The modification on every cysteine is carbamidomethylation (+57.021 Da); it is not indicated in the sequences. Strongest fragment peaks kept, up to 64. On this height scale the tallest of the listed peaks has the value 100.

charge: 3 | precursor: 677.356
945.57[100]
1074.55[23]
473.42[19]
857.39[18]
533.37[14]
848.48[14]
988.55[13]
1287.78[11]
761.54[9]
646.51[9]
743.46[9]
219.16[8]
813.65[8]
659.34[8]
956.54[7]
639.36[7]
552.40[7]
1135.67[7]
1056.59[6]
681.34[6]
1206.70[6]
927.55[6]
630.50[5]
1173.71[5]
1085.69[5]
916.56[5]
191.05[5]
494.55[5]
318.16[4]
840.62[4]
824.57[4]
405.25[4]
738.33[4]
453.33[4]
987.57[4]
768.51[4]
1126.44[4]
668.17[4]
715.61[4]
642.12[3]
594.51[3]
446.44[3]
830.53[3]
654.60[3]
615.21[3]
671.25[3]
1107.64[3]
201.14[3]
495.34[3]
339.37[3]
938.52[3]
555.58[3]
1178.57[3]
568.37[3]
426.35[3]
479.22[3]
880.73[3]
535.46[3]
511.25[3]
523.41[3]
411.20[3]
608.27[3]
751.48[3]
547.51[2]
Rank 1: AFVSPAGINVEPSDISLASR
Chance of being right: 0.99
Mods: none
Monoisotopic mass: 2029.0480 Da
Share of listed intensity explained: 65%
Residues the ladder does not order: A1-F2, P5-G7, L17-R20
Annotation: 446.44 y4+ | 533.37 y5+ | 646.51 y6+ | 761.54 y7+ | 848.48 y8+ | 945.57 y9+ | 473.42 y9++ | 1074.55 y10+ | 1173.71 y11+ | 1287.78 y12+ | 813.65 y16++ | 219.16 b2+ | 318.16 b3+ | 405.25 b4+ | 630.50 b7+ | 743.46 b8+ | 956.54 b10+ | 1085.69 b11+ | 830.53 y8-H2O+ | 927.55 y9-H2O+ | 1056.59 y10-H2O+ | 201.14 b2-H2O+ | 938.52 b10-H2O+ | 857.39 b9+ or y17++

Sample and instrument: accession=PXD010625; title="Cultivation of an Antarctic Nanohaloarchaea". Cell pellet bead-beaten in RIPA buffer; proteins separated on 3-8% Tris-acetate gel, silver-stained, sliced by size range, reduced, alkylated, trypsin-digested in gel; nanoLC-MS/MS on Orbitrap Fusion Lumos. Sample conditions: run type: fraction series; organism: Candidatus Nanohaloarchaeum antarcticus with Halorubrum lacusprofundi (enrichment co-culture); material: cells (whole cell protein extract); extract: SDS-PAGE gel slice, in-gel trypsin digest; fraction: gel slice 95-175 kDa. Protease used: trypsin. Acquired on Orbitrap Fusion Lumos. Fragment m/z values are accurate only to about 0.5.